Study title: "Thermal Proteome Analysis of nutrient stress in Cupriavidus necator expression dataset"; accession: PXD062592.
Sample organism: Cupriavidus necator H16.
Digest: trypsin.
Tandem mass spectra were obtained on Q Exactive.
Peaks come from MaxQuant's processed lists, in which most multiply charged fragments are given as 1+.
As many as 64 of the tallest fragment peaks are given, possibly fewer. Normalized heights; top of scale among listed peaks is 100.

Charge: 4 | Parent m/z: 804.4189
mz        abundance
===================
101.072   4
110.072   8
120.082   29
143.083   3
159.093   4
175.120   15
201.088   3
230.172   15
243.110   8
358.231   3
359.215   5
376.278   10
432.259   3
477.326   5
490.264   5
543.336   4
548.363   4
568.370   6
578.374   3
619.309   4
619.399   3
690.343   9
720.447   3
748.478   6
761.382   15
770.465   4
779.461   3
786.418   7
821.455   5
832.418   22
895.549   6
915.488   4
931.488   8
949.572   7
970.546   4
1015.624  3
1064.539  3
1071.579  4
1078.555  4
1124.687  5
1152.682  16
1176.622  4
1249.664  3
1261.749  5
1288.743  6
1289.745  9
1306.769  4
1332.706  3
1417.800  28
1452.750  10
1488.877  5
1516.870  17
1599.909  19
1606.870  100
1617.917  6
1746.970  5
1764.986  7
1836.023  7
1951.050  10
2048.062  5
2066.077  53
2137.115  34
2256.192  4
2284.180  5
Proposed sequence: [TMT6plex]-DK[TMT6plex]LEAHHQVTFADDAFVAAAELSDR (0.99)
PTMs: a TMT 6/10/11-plex tag on the N-terminus and a TMT 6/10/11-plex tag on K2
Chemical formula: C136[13C]8H222N36[15N]2O45
Precursor mass error: +0.1 ppm
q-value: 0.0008
Neutral mass: 3213.646 Da
Assignments:
- 175.120: y1
- 490.264: y4
- 619.309: y5
- 690.343: y6
- 761.382: y7
- 832.418: y8
- 931.488: y9
- 1078.555: y10
- 1015.624: b5
- 1152.682: b6
- 1289.745: b7
- 1417.800: b8
- 1516.870: b9
- 1617.917: b10
- 1764.986: b11
- 1836.023: b12
- 1951.050: b13
- 2066.077: b14
- 2137.115: b15
- 2284.180: b16
- 1599.909: b10-H2O
- 1746.970: b11-H2O
- 2048.062: b14-H2O
- 1124.687: a6
- 1261.749: a7
- 1488.877: a9
- 2256.192: a16
- 143.083: internal AA
- 201.088: internal EA
- 101.072: Q immonium
- 110.072: H immonium
- 120.082: F immonium
- 230.172: tag ion